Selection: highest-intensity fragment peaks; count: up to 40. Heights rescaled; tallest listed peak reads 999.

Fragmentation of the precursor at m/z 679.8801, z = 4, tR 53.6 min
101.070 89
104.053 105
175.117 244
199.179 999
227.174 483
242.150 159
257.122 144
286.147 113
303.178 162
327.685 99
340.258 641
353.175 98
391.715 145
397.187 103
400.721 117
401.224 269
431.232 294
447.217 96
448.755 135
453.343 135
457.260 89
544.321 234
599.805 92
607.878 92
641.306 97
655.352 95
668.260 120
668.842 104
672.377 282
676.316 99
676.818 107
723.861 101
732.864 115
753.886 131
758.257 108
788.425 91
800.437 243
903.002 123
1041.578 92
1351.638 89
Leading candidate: ILLIPVDGSHWLSMLGAIQQLQQR
Match confidence: 90%
Alternatives: none
Modifications: none | Elemental formula: C123H202N34O33S | Protein: UDP-glucuronosyltransferase 1A1 (UGT1A1, P22309) | Position in protein: 30-53 | Taxon: Homo sapiens | Residues whose order the peaks leave open: P5-L15, G16-A17
Fragment annotation: 101.070 imm Q, 104.053 imm M, 175.117 y1+, 199.179 a2+, 227.174 b2+, 242.150 int IQ, 257.122 int QQ, 286.147 y2-NH3+, 303.178 y2+, 340.258 b3+, 400.721 y6++, 431.232 y3+, 448.755 y7-NH3++, 453.343 b4+, 457.260 y7++, 544.321 y4+, 655.352 y5-NH3+, 672.377 y5+, 800.437 y6+, 1041.578 y9+

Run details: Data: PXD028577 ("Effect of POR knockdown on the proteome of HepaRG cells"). Sample from Homo sapiens. Sample details: strain: HepaRG; material: differentiated HepaRG cells; genotype: vector control. Protein cleavage by trypsin. The mass spectrometer was 6550 iFunnel Q-TOF LC/MS.